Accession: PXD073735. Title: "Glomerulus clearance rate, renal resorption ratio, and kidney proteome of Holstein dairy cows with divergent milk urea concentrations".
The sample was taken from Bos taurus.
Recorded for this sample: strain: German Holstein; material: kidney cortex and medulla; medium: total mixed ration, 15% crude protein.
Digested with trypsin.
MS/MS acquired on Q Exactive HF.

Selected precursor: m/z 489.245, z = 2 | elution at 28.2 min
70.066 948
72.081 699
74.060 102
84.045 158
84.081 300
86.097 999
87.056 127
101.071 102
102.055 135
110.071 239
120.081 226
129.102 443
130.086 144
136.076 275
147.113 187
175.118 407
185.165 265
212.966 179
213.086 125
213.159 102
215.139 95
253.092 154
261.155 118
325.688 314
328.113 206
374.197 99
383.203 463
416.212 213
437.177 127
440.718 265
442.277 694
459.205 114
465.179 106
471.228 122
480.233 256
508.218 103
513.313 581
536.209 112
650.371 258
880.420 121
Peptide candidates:
#1 PDDHAGPIR, 99%
Modified residues: none; Monoisotopic mass: 976.4726 Da; Cleavages seen: 6 of 8; Cleavage: one end was not made by the enzyme; Residues whose order the peaks leave open: G6-I8
Marked peaks:
| m/z | ion |
|---|---|
| 70.07 | Imm-P |
| 86.10 | Imm-L/I |
| 110.07 | Imm-H |
| 175.12 | y1 |
| 213.09 | b2 |
| 253.09 | internal-DH |
| 325.69 | y6^2+ |
| 328.11 | b3 |
| 374.20 | y7-H2O^2+ |
| 383.20 | y7^2+ |
| 440.72 | y8^2+ |
| 442.28 | y4 |
| 480.23 | precursor-H2O^2+ |
| 513.31 | y5 |
| 536.21 | b5 |
| 650.37 | y6 |
| 880.42 | y8 |